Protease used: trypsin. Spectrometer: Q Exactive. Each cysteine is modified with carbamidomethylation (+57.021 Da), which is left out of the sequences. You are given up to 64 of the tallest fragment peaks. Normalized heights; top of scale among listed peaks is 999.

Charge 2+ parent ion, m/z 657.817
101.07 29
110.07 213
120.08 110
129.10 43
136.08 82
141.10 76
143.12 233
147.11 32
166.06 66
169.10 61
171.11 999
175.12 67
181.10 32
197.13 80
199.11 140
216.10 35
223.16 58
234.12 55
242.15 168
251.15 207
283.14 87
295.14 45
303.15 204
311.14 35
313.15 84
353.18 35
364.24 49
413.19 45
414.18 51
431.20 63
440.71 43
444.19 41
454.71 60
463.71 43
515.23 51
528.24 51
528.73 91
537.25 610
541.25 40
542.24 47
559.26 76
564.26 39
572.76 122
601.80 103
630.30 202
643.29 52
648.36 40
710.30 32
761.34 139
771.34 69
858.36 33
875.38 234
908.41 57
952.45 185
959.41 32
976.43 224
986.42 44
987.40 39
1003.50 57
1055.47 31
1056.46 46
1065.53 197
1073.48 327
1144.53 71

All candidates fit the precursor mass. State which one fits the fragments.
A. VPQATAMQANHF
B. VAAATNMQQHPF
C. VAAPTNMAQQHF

Option C. Matched b and y fragment ions: 2 for A, 7 for B and 13 for C.

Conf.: almost certain, 99%
Matched peaks: 303.15 [y2] | 431.20 [y3] | 559.26 [y4] | 630.30 [y5] | 761.34 [y6] | 875.38 [y7] | 976.43 [y8] | 1073.48 [y9] | 537.25 [y9++] | 1144.53 [y10] | 572.76 [y10++] | 171.11 [b2] | 242.15 [b3] | 413.19 [y3-H2O] | 414.18 [y3-NH3] | 541.25 [y4-H2O] | 542.24 [y4-NH3] | 858.36 [y7-NH3] | 959.41 [y8-NH3] | 1055.47 [y9-H2O] | 1056.46 [y9-NH3] | 528.24 [y9-H2O++] | 528.73 [y9-NH3++] | 143.12 [a2] | 141.10 [AP-CO internal] | 169.10 [AP internal] | 181.10 [PT-H2O internal] | 199.11 [PT internal] | 216.10 [TN internal] | 295.14 [PTN-H2O internal] | 313.15 [PTN internal] | 444.19 [PTNM internal] | 515.23 [PTNMA internal] | 643.29 [PTNMAQ internal] | 101.07 [imm(Q)] | 110.07 [imm(H)] | 120.08 [imm(F)]